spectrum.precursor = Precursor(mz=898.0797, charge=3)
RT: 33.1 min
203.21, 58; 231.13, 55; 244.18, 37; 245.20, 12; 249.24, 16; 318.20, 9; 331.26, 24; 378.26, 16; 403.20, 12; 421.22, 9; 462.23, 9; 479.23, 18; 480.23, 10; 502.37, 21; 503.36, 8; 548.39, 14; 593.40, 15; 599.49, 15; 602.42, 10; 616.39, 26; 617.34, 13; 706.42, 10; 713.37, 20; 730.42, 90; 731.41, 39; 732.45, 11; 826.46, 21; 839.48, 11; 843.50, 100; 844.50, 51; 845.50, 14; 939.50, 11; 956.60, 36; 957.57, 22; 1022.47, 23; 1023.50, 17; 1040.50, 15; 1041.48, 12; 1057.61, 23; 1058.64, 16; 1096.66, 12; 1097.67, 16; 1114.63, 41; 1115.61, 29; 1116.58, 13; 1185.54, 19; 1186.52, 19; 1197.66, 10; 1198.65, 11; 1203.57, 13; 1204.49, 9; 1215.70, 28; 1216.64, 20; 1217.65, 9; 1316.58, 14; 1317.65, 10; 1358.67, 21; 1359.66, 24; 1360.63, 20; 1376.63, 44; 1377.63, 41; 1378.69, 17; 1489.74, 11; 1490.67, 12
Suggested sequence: MVFTSSADGGSYIC[Carboxymethyl]TGTLLNNGNSPK (prob. 0.99)
Modified residues: carboxymethylation on C14; Formula: C113H178N30O42S2; Explained intensity: 85%; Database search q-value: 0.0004; Neutral mass: 2691.217 Da; Residues the ladder does not order: M1-V2, S5-D8, G9-S11, G22-N23, P25-K26
Peaks accounted for:
203.21, 58 (a2+); 231.13, 55 (b2+); 244.18, 37 (y2+); 245.20, 12 (unassigned); 249.24, 16 (unassigned); 318.20, 9 (unassigned); 331.26, 24 (y3+); 378.26, 16 (b3+); 403.20, 12 (unassigned); 421.22, 9 (unassigned); 462.23, 9 (unassigned); 479.23, 18 (b4+); 480.23, 10 (unassigned); 502.37, 21 (y5+); 503.36, 8 (y5+ 13C); 548.39, 14 (b5-H2O+); 593.40, 15 (unassigned); 599.49, 15 (unassigned); 602.42, 10 (b12++); 616.39, 26 (y6+); 617.34, 13 (y6+ 13C); 706.42, 10 (b7-H2O+); 713.37, 20 (y7-NH3+); 730.42, 90 (y7+); 731.41, 39 (y7+ 13C); 732.45, 11 (unassigned); 826.46, 21 (y8-NH3+); 839.48, 11 (b8+); 843.50, 100 (y8+); 844.50, 51 (y8+ 13C); 845.50, 14 (unassigned); 939.50, 11 (y9-NH3+); 956.60, 36 (y9+); 957.57, 22 (y9+ 13C); 1022.47, 23 (b11-H2O+); 1023.50, 17 (b11-H2O+ 13C); 1040.50, 15 (b11+); 1041.48, 12 (b11+ 13C); 1057.61, 23 (y10+); 1058.64, 16 (y10+ 13C); 1096.66, 12 (unassigned); 1097.67, 16 (unassigned); 1114.63, 41 (y11+); 1115.61, 29 (y11+ 13C); 1116.58, 13 (unassigned); 1185.54, 19 (b12-H2O+); 1186.52, 19 (unassigned); 1197.66, 10 (y12-H2O+); 1198.65, 11 (y12-NH3+); 1203.57, 13 (b12+); 1204.49, 9 (b12+ 13C); 1215.70, 28 (y12+); 1216.64, 20 (y12+ 13C); 1217.65, 9 (unassigned); 1316.58, 14 (b13+); 1317.65, 10 (b13+ 13C); 1358.67, 21 (y13-H2O+); 1359.66, 24 (y13-NH3+); 1360.63, 20 (y13-NH3+ 13C); 1376.63, 44 (y13+); 1377.63, 41 (y13+ 13C); 1378.69, 17 (unassigned); 1489.74, 11 (y14+); 1490.67, 12 (y14+ 13C)

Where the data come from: Enzyme: trypsin. How were the spectra acquired? On Orbitrap Fusion Lumos, using HCD. Fragment tolerance: 0.5 m/z.